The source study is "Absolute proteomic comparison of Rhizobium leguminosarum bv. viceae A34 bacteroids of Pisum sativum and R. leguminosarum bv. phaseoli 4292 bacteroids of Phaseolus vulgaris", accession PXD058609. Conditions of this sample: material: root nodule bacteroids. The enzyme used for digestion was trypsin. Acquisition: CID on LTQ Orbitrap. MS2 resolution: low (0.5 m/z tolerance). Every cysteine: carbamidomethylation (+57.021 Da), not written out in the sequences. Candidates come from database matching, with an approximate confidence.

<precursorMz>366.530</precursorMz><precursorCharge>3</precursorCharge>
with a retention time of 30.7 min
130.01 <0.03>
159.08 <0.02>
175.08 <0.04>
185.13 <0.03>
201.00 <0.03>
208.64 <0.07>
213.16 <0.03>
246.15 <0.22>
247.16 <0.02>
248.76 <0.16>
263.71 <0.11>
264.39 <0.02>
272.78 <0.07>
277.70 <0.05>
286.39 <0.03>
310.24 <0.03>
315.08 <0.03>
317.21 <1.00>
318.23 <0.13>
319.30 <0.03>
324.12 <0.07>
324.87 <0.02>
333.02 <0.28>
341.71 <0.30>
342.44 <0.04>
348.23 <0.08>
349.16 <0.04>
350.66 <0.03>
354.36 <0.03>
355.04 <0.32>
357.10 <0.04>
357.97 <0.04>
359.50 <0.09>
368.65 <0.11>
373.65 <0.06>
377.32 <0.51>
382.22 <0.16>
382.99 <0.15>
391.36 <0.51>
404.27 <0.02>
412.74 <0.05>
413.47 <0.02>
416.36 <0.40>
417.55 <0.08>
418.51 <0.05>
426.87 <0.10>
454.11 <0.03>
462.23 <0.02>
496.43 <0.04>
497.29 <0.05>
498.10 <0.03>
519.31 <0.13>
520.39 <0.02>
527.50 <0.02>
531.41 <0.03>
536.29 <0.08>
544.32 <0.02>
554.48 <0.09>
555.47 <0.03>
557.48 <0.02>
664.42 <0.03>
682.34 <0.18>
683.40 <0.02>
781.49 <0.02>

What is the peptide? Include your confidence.
SSHIEQVAAR - confident

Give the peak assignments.
y3 317.21
b7^2+ 391.36
y4 416.36
b6^2+ 341.71
y2 246.15
b6 682.34
b7-H2O^2+ 382.22
b8^2+ 426.87
y4 isotope 417.55
b5-H2O 536.29
y5^2+ 272.78
b5^2+ 277.70
b4^2+ 213.16
b6 isotope 683.40
y5 544.32
b7 781.49